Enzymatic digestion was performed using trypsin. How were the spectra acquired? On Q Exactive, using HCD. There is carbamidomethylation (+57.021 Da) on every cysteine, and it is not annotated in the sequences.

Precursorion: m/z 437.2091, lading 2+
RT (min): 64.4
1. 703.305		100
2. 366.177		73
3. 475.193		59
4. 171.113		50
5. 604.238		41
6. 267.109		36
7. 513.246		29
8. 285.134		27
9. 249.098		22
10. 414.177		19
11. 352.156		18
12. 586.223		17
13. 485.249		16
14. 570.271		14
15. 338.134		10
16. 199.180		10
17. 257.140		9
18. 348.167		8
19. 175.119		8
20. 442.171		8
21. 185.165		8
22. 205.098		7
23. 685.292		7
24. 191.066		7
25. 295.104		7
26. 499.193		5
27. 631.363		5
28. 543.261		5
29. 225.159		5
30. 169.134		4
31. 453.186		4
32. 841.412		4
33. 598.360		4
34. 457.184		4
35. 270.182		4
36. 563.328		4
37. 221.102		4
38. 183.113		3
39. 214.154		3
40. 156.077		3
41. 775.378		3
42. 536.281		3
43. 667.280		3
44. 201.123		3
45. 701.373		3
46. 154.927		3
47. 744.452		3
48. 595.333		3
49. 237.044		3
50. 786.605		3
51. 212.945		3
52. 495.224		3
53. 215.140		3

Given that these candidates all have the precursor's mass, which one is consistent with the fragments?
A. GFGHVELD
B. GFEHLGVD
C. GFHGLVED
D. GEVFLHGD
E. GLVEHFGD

Choose E, GLVEHFGD. Matched ions (b and y): 1 for A, 1 for B, 1 for C, 1 for D and 9 for E.

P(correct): 99%
Assignments:
- y6, 703.305
- int(VEH), 366.177
- y4, 475.193
- b2, 171.113
- y5, 604.238
- int(EH), 267.109
- int(VEHF), 513.246
- int(HF), 285.134
- int(EH-H2O), 249.098
- int(EHF), 414.177
- y6++, 352.156
- y5-H2O, 586.223
- y3, 338.134
- int(HF-CO), 257.140
- int(VEH-H2O), 348.167
- int(FG), 205.098
- y6-H2O, 685.292
- y2, 191.066
- y4-H2O, 457.184
- b3, 270.182
- b5, 536.281